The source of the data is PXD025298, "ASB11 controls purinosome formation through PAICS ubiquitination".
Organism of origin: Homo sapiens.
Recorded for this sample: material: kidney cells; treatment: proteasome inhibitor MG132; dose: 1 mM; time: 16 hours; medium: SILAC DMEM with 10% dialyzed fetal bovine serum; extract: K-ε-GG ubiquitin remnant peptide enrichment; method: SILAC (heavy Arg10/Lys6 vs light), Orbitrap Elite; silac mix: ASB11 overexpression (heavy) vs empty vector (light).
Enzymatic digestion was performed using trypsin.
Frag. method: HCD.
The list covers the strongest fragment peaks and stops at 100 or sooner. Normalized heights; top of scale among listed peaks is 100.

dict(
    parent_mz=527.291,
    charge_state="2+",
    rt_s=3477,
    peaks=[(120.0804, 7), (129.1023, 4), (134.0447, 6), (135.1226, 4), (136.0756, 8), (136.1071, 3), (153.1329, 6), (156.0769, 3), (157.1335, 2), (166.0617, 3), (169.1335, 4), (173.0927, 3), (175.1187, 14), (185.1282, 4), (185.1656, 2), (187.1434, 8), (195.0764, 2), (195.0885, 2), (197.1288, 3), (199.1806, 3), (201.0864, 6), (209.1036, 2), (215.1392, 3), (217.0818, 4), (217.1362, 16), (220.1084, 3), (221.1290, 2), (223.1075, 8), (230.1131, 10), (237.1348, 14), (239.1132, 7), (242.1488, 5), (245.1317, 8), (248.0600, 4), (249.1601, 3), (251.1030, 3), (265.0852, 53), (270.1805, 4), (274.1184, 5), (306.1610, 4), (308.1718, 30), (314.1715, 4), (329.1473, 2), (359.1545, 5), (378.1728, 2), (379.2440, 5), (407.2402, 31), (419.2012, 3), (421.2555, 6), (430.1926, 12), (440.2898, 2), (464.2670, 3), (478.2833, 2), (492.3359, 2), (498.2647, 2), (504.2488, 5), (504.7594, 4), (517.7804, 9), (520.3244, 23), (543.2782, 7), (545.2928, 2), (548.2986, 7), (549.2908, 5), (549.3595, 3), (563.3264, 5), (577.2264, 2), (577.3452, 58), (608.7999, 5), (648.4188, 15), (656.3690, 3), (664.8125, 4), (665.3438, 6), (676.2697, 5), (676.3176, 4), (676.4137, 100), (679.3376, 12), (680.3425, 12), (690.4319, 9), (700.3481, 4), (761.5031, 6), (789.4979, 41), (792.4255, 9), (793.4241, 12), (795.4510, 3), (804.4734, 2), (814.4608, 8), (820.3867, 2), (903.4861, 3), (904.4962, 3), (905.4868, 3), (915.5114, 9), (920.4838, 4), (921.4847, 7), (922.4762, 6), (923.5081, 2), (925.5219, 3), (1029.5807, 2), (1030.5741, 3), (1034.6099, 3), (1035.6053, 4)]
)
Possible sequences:
1) VHAVIGVLMD, probability 0.99
Formula: C47H80N12O13S
Calculated monoisotopic mass: 1052.5689 Da
Intensity explained: 52%
Bonds covered: 8 of 9
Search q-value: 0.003
From protein: 26S proteasome regulatory subunit 4 (PSMC1, P62191)
Position in protein: 156-165
Order not fixed by the main ion series: V1-H2
Identified fragments:
134.0447: y1
265.0852: y2
378.1728: y3
237.1348: b2
308.1718: b3
407.2402: b4
520.3244: b5
577.3452: b6
676.4137: b7
789.4979: b8
379.2440: a4
492.3359: a5
648.4188: a7
761.5031: a8
209.1036: internal-HA
217.1362: internal-LM-CO
245.1317: internal-LM
270.1805: internal-VIG
421.2555: internal-HAVI